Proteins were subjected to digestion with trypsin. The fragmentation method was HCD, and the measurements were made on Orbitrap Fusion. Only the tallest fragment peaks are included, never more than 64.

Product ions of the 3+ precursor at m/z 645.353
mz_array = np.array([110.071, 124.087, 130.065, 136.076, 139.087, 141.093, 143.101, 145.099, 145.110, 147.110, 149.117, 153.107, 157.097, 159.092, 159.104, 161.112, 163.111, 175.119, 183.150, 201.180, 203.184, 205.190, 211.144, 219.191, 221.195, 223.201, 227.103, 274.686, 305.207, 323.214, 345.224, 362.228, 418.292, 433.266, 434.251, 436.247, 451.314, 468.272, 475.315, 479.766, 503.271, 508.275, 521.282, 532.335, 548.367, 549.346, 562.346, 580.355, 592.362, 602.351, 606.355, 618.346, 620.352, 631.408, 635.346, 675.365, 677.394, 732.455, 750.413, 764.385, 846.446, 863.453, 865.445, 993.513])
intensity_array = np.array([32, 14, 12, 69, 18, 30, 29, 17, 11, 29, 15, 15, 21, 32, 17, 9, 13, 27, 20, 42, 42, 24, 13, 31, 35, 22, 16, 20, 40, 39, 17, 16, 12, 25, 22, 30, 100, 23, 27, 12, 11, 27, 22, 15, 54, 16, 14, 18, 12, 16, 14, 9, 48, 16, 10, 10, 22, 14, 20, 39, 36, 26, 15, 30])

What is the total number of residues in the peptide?
12 amino acid residues.

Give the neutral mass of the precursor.
1933.037 Da [(m/z − 1.00728) × 3].

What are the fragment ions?
451.314 -> y1 +K[+304.2054], 580.355 -> y2 +E, 436.247 -> y5^2 +GAY, 479.766 -> y6^2 +S, 362.228 -> b1 +[+304.2054]-G, 475.315 -> b2 +I, 635.346 -> b3 +C[+57.0215], 764.385 -> b4 +E, 863.453 -> b5 +V, 562.346 -> y2-H2O, 136.076 -> immonium Y

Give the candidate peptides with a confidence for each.
[+304.2054]-GIC[+57.0215]EVISGAYEK[+304.2054] (0.99)

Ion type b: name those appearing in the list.
b1, b2, b3, b4 and b5.

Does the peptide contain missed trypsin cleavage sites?
Zero.

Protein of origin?
Protein AMBP (AMBP, P04366), residues 74 to 85 (shared; other genes: 2).

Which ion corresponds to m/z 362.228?
Assignment for m/z 362.228: b1, i.e. the first residue (G), charge 1+.